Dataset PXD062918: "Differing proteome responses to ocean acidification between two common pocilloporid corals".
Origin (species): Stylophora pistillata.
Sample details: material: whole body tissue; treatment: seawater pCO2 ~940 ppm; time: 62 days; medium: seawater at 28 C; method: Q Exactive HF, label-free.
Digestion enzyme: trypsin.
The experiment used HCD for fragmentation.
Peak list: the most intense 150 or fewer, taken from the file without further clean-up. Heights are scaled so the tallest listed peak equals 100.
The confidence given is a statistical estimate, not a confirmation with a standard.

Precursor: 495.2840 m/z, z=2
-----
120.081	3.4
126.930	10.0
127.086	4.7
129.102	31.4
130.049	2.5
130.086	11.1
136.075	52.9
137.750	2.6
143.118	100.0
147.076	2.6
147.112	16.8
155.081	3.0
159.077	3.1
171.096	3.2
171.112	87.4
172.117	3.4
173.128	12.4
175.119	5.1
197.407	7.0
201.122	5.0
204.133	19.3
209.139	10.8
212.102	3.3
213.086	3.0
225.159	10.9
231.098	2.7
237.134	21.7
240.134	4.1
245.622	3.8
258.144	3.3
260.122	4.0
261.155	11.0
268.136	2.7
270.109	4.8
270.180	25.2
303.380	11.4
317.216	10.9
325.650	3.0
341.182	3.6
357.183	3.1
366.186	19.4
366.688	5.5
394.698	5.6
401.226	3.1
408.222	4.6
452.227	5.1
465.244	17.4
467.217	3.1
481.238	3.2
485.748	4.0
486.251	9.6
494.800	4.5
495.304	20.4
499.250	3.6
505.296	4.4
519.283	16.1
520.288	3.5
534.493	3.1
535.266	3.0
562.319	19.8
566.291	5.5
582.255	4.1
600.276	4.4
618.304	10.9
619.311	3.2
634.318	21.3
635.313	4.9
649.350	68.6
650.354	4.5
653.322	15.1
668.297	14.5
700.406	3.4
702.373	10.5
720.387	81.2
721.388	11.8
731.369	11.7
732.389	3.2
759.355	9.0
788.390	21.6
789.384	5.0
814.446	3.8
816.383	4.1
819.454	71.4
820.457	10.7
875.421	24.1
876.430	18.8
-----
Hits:
1. AVVASGSTLGK: firm, 99%
Modified residues: none
Theoretical neutral mass: 988.5553 Da
Mass error: -1.9 ppm
Share of listed intensity explained: 53%
Backbone bonds with an ion: 8 of 10
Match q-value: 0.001
Protein match: Adenylate kinase (ak2, A0A2B4RS52)
Organism: Stylophora pistillata
Neutral mass: 988.553 Da
Identified fragments:
y1-H2O 129.102
y1-NH3 130.086
a2 143.118
y1 147.112
internal-AS 159.077
b2 171.112
b2 13C 172.117
y2 204.133
internal-VAS-H2O 240.134
internal-VAS 258.144
b3 270.180
y3 317.216
y9-H2O^2 401.226
y5 505.296
y6 562.319
y7 649.350
y7 13C 650.354
y8-H2O 702.373
y8 720.387
y8 13C 721.388
y9 819.454
y9 13C 820.457